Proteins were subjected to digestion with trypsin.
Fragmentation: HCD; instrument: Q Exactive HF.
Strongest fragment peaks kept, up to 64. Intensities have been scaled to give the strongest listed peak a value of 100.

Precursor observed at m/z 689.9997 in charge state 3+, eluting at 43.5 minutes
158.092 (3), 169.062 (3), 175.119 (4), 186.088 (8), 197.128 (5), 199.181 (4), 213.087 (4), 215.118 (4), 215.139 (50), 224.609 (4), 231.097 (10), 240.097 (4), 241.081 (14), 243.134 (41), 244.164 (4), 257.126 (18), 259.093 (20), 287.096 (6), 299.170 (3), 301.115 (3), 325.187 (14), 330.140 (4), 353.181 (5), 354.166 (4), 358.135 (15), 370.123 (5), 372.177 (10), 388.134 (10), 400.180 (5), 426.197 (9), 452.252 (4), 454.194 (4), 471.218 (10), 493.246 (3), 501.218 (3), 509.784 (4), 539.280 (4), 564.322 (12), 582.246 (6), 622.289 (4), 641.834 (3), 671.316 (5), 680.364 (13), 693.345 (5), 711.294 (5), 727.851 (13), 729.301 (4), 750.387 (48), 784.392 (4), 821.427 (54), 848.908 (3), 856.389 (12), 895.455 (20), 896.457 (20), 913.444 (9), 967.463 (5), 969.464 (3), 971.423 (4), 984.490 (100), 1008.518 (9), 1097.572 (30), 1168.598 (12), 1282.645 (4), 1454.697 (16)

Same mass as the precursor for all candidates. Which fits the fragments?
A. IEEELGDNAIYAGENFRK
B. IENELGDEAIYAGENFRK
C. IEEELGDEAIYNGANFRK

Choice A, IEEELGDNAIYAGENFRK. Matching the b and y ions to the spectrum gives 18 for A, 9 for B and 12 for C.

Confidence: 99%
Assigned peaks:
m/z 158.092: internal NA-CO
m/z 186.088: internal NA
m/z 215.139: a2
m/z 231.097: internal EE-CO
m/z 241.081: internal EE-H2O
m/z 243.134: b2
m/z 259.093: internal EE
m/z 287.096: internal GDN
m/z 299.170: internal NAI
m/z 301.115: internal DNA
m/z 354.166: b3-H2O
m/z 358.135: internal GDNA
m/z 370.123: internal EEE-H2O
m/z 372.177: b3
m/z 388.134: internal EEE
m/z 400.180: internal LGDN
m/z 501.218: b4
m/z 564.322: y4
m/z 641.834: y11 2+
m/z 671.316: b6
m/z 727.851: y13 2+
m/z 750.387: y6
m/z 784.392: y14 2+
m/z 821.427: y7
m/z 848.908: y15 2+
m/z 913.444: y16 2+
m/z 967.463: y8-NH3
m/z 969.464: y17-NH3 2+
m/z 971.423: b9
m/z 984.490: y8
m/z 1097.572: y9
m/z 1168.598: y10
m/z 1282.645: y11
m/z 1454.697: y13